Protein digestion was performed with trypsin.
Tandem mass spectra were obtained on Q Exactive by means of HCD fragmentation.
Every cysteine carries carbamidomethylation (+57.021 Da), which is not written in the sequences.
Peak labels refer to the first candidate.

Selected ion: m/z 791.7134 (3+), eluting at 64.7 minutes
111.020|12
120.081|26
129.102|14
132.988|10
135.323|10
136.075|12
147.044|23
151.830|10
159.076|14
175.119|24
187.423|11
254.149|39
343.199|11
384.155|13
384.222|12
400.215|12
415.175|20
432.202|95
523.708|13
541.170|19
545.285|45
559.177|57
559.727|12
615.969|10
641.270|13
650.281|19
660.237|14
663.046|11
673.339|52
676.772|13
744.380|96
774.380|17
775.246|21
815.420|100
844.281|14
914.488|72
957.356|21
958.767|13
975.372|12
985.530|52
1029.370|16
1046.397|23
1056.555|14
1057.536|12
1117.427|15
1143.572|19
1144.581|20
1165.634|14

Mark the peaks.
175.12: y1 +R, 432.20: y3 +PC, 545.29: y4 +L, 673.34: y5 +Q, 744.38: y6 +A, 815.42: y7 +A, 914.49: y8 +V, 985.53: y9 +A, 1056.56: y10 +A, 1143.57: y11 +S, 559.18: b5, 660.24: b6 +T, 775.25: b7 +D, 975.37: b9 +SL, 1046.40: b10 +A, 1117.43: b11 +A, 415.18: y3-NH3, 541.17: b5-H2O, 844.28: b8-H2O, 957.36: b9-H2O, 1029.37: b10-NH3, 159.08: internal SA, 343.20: internal SLAA, 384.22: internal AAQL, 1144.58: y11 isotope

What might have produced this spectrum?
{"[Gln->pyro-Glu]-QADNM[Oxidation]TDSLAALSAAVAAQLPCR": "almost certain"}

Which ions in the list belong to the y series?
y1, y3, y4, y5, y6, y7, y8, y9, y10 and y11.